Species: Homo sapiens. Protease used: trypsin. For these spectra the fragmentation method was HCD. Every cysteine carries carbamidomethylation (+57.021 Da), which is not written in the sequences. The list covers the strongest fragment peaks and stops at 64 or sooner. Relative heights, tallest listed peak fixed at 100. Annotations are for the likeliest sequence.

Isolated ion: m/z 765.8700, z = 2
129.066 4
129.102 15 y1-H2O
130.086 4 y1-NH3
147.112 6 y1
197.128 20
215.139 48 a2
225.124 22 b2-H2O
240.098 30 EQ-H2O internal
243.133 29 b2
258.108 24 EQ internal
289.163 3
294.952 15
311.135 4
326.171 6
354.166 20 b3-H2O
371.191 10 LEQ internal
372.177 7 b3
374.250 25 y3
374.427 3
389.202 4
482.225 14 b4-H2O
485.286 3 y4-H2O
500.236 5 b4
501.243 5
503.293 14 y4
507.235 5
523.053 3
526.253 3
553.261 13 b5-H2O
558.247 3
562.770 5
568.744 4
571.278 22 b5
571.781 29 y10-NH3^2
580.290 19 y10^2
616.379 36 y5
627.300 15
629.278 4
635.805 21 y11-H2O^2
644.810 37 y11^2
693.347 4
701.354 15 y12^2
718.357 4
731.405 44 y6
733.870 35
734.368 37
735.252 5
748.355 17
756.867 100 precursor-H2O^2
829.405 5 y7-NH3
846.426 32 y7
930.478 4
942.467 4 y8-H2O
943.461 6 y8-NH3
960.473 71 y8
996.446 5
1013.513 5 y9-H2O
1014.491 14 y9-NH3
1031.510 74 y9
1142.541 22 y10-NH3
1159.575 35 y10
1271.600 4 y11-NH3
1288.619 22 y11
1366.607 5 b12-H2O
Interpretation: ELEQANDDLERAK, probability 99%
Mods: none
Theoretical neutral mass: 1529.7322 Da
Precursor error: -4.4 ppm
Intensity explained: 81%
Bond coverage: 11 of 12
Order taken from the database: R11-A12